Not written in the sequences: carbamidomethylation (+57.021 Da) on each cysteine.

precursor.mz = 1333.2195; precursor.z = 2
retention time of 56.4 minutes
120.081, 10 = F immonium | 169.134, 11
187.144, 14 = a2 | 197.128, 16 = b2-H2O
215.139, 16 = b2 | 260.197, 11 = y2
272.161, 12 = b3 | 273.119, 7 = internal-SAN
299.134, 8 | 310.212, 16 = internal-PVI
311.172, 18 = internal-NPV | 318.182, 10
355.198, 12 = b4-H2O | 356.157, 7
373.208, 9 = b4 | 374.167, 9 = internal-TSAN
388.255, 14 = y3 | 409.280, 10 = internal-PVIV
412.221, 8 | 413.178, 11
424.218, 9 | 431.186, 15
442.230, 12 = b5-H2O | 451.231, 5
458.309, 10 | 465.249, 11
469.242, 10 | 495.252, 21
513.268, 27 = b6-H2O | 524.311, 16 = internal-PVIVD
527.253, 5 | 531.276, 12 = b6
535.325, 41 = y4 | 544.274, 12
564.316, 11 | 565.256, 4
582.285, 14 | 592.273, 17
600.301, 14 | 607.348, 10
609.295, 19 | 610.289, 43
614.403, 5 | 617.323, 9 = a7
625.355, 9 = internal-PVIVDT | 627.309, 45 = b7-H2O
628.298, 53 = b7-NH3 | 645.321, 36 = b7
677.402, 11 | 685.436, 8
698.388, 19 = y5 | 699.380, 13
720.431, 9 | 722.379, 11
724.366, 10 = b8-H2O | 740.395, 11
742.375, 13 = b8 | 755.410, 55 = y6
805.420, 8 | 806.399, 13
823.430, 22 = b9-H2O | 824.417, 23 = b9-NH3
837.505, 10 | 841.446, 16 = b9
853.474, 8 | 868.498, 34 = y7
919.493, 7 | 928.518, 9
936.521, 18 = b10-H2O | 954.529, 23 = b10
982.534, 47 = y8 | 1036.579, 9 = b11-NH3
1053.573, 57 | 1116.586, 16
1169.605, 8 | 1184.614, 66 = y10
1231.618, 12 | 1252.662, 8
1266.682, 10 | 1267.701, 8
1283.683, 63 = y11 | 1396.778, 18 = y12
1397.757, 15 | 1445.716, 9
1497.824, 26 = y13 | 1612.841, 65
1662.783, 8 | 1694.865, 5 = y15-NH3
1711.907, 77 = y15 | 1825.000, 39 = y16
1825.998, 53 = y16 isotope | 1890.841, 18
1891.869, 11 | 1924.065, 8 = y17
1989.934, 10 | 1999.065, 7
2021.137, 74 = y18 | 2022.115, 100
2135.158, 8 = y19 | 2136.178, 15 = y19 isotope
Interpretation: TLGTSANPVIVDTIVMANLGYFQLK
Conf.: very strong
Matched intensity: 61%; Backbone bonds with an ion: 19 of 24

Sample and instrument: organism=Homo sapiens. MS/MS fragmentation: HCD.